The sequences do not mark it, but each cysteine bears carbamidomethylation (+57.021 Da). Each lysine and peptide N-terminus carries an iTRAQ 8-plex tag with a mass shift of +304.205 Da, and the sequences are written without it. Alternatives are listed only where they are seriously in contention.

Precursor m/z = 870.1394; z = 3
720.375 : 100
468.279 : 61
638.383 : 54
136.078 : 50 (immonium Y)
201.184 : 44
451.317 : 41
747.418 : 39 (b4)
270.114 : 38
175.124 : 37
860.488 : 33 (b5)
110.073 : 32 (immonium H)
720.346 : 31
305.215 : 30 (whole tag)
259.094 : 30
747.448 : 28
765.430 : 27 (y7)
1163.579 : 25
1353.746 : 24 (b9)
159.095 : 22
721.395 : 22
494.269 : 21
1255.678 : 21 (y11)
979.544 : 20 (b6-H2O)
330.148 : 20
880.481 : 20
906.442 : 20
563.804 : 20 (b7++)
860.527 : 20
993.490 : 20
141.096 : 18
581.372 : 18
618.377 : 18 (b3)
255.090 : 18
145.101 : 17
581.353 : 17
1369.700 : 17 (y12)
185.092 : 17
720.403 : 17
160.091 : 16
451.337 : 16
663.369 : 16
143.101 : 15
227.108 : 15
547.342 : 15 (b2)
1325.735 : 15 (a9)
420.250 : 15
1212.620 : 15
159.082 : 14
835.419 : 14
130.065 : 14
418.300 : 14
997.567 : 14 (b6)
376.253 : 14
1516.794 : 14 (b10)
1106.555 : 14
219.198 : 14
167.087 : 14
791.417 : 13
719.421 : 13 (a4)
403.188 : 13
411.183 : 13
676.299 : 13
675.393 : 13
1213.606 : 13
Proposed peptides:
* ELAEIHEINYIVDAYVSLGR - very high, 98%
Mods: only the fixed ones
Molecular formula: C111[13C]7H186N29[15N]O36
Monoisotopic mass: 2607.3851 Da
Precursor mass error: +4.3 ppm
Cleavages seen: 10 of 19
From protein: Ketose-bisphosphate aldolase class-II family protein (DS421_19g645800, A0A6B9V6H0)
Organism: Arachis hypogaea
Neutral mass: 2607.396 Da

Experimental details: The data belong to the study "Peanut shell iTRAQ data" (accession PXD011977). The material is from Arachis hypogaea. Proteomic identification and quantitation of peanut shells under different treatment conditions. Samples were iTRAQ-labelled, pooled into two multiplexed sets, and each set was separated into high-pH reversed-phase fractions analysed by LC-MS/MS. Conditions of this sample: run type: fraction series; material: shell; extract: high-pH reversed-phase peptide fraction; itraq channels: mixed treatment conditions. Digested with trypsin. The mass spectrometer was TripleTOF 5600.